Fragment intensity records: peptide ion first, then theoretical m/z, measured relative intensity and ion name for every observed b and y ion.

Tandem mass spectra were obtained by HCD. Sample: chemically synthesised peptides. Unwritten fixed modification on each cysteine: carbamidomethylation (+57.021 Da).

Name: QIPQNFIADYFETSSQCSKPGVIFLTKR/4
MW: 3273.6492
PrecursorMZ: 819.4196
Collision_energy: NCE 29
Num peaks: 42
175.119 243 y1
242.150 688 b2
303.214 38 y2
332.711 47 y5++
339.203 38 b3
389.253 78 y6++
404.262 93 y3
515.824 166 y9++
517.346 104 y4
569.979 64 y15+++
579.872 61 y10++
581.304 151 b5
603.661 233 y16+++
623.388 95 y11++
646.675 46 y17+++
664.414 243 y5
695.698 140 y18+++
703.403 223 y12++
728.373 330 b6
750.053 73 y19+++
767.432 294 y13++
777.498 118 y6
788.395 82 y20+++
810.948 691 y14++
841.457 134 b7
854.464 814 y15++
904.988 999 y16++
912.494 87 b8
969.509 895 y17++
979.492 77 y25+++
1011.843 748 y26+++
1027.521 303 b9
1030.641 539 y9
1043.043 585 y18++
1049.537 53 y27+++
1124.575 217 y19++
1182.089 145 y20++
1190.584 163 b10
1217.607 344 y21++
1274.149 123 y22++
1347.683 57 y23++
1404.705 104 y24++

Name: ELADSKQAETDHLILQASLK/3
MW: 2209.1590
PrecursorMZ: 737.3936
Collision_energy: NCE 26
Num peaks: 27
147.113 344 y1
243.134 349 b2
260.197 133 y2
314.171 49 b3
347.229 62 y3
418.266 67 y4
511.821 495 y9++
546.325 62 y5
619.859 237 y11++
644.325 61 b6
659.409 409 y6
663.302 562 b12++
772.493 724 y7
776.386 201 b14++
783.928 301 y14++
832.928 149 b15++
847.975 131 y15++
885.577 399 y8
891.491 573 y16++
896.957 64 b16++
932.476 128 b17++
949.005 509 y17++
975.992 195 b18++
984.523 999 y18++
1022.636 62 y9
1032.534 173 b19++
1188.538 164 b11

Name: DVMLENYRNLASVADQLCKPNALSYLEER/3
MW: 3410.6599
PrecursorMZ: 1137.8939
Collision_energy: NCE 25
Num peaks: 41
175.119 94 y1
215.103 45 b2
304.162 195 y2
346.143 93 b3
433.204 54 y3
459.227 46 b4
596.304 55 y10++
624.806 30 b10++
660.351 172 y11++
703.840 50 b12++
709.352 38 y5
740.367 76 y12++
788.893 52 b14++
796.384 94 y6
796.909 43 y13++
860.938 212 y14++
909.468 124 y7
918.451 53 y15++
953.970 58 y16++
966.978 67 b17++
980.505 86 y8
1003.504 29 y17++
1021.477 55 b8
1046.993 45 b18++
1047.020 45 y18++
1082.539 36 y19++
1094.548 80 y9
1135.520 37 b9
1159.567 35 b20++
1191.600 999 y10
1248.604 80 b10
1319.695 226 y11
1406.673 63 b12
1479.726 159 y12
1505.742 119 b13
1533.769 32 y26++
1576.779 52 b14
1592.810 47 y13
1691.806 120 b15
1819.864 52 b16
1932.948 58 b17

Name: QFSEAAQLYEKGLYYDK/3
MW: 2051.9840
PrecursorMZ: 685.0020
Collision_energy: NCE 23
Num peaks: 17
147.113 90 y1
262.140 16 y2
276.134 114 b2
363.166 16 b3
425.203 33 y3
443.737 56 y7++
588.266 25 y4
589.790 106 y9++
646.332 148 y10++
710.361 268 y11++
745.880 699 y12++
758.372 72 y6
781.398 999 y13++
845.920 274 y14++
886.467 25 y7
889.436 726 y15++
962.970 110 y16++

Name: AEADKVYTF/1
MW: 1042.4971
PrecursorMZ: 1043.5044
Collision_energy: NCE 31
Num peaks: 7
201.087 324 b2
272.124 149 b3
387.151 325 b4
515.246 268 b5
614.314 999 b6
777.378 230 b7
878.425 121 b8

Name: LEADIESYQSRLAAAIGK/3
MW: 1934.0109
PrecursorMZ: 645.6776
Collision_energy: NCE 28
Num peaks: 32
147.113 21 y1
204.134 100 y2
243.134 442 b2
314.171 52 b3
317.218 45 y3
388.255 30 y4
429.198 95 b4
443.777 9 y9++
459.293 23 y5
507.806 15 y10++
530.330 12 y6
542.282 16 b5
589.338 35 y11++
632.854 153 y12++
643.414 7 y7
671.325 5 b6
697.375 337 y13++
703.352 2 b12++
738.870 2 b13++
753.917 203 y14++
774.389 4 b14++
799.515 4 y8
809.907 2 b15++
811.431 237 y15++
846.949 999 y16++
886.547 11 y9
911.471 187 y17++
1014.605 7 y10
1177.669 6 y11
1264.701 10 y12
1393.743 4 y13
1618.807 4 b15

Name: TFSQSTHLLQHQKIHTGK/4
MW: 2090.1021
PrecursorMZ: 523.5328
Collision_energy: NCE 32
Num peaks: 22
147.113 184 y1
204.134 113 y2
249.123 141 b2
305.182 158 y3
397.232 30 y10+++
442.241 105 y4
474.772 77 y8++
508.264 54 b9++
543.306 108 y14+++
555.325 45 y5
585.992 81 y15+++
595.344 70 y10++
615.003 999 y16+++
651.886 48 y11++
664.025 171 y17+++
683.420 87 y6
720.415 105 y12++
770.939 74 y13++
811.478 50 y7
814.455 368 y14++
878.484 24 y15++
948.537 48 y8

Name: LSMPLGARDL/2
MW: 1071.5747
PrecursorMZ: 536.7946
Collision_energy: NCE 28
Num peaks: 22
132.102 5 y1
201.123 169 b2
247.129 4 y2
266.148 1 y5++
322.690 12 y6++
332.164 11 b3
371.216 850 y7++
403.230 15 y3
413.734 1 b8++
429.217 14 b4
436.737 277 y8++
471.247 1 b9++
474.267 28 y4
531.289 277 y5
542.301 3 b5
599.322 1 b6
644.373 145 y6
741.425 999 y7
826.460 3 b8
872.466 98 y8
941.487 9 b9
959.498 101 y9

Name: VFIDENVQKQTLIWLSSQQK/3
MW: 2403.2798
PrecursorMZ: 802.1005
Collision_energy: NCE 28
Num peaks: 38
147.113 83 y1
159.090 196 imm(W)
247.144 547 b2
275.171 81 y2
360.228 75 b3
403.230 48 y3
438.732 94 y7++
475.255 47 b4
490.262 242 y4
495.274 58 y8++
577.294 787 y5
601.314 94 b10++
604.298 27 b5
651.838 383 b11++
690.378 663 y6
708.380 164 b12++
718.341 56 b6
730.417 39 y12++
764.922 55 b13++
794.446 48 y13++
817.409 100 b7
857.962 89 b14++
876.457 999 y7
901.002 54 y15++
945.468 101 b8
965.523 72 y16++
989.541 498 y8
1023.037 244 y17++
1073.563 40 b9
1079.579 369 y18++
1102.625 105 y9
1153.113 81 y19++
1201.621 41 b10
1203.673 71 y10
1302.669 67 b11
1331.732 36 y11
1415.753 102 b12
1528.837 86 b13

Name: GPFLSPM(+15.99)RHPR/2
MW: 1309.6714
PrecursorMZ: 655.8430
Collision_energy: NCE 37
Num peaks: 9
155.081 824 b2
175.119 515 y1
272.172 421 y2
302.150 999 b3
409.231 256 y3
415.234 107 b4
502.266 71 b5
565.332 87 y4
1039.514 67 b9

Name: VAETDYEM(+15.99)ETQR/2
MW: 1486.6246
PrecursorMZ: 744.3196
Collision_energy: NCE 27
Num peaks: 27
171.113 999 b2
175.119 200 y1
300.155 410 b3
303.178 178 y2
401.203 169 b4
404.225 285 y3
405.177 16 y6++
486.708 121 y7++
516.230 223 b5
533.268 300 y4
544.222 45 y8++
594.745 256 y9++
659.267 212 y10++
679.293 90 b6
680.303 587 y5
694.785 157 y11++
808.336 53 b7
809.346 870 y6
955.371 55 b8
972.409 811 y7
1084.414 18 b9
1087.436 826 y8
1185.462 15 b10
1188.484 982 y9
1313.520 11 b11
1317.526 433 y10
1388.563 160 y11